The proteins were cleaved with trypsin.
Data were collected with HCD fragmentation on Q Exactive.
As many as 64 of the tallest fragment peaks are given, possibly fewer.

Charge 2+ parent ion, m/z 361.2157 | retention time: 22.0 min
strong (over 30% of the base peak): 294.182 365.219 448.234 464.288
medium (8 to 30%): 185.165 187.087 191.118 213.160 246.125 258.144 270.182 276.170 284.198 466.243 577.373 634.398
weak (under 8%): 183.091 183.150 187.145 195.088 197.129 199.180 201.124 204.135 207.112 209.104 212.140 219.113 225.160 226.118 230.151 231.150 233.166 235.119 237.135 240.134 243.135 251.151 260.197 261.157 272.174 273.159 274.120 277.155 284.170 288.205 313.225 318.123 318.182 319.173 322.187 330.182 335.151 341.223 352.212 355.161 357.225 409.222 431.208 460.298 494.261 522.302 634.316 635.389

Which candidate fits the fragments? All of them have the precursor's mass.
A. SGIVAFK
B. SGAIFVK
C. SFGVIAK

Choice A, SGIVAFK.

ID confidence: firm
Assigned peaks:
- int(IV-28), 185.17
- int(AF-28), 191.12
- int(IV), 213.16
- int(AF), 219.11
- a3, 230.15
- b3-18, 240.13
- b3, 258.14
- int(GIV), 270.18
- y2-18, 276.17
- y2-17, 277.16
- int(IVA), 284.20
- y2, 294.18
- int(VAF), 318.18
- parent-18^2, 352.21
- y3, 365.22
- y4, 464.29
- y5, 577.37
- y6, 634.40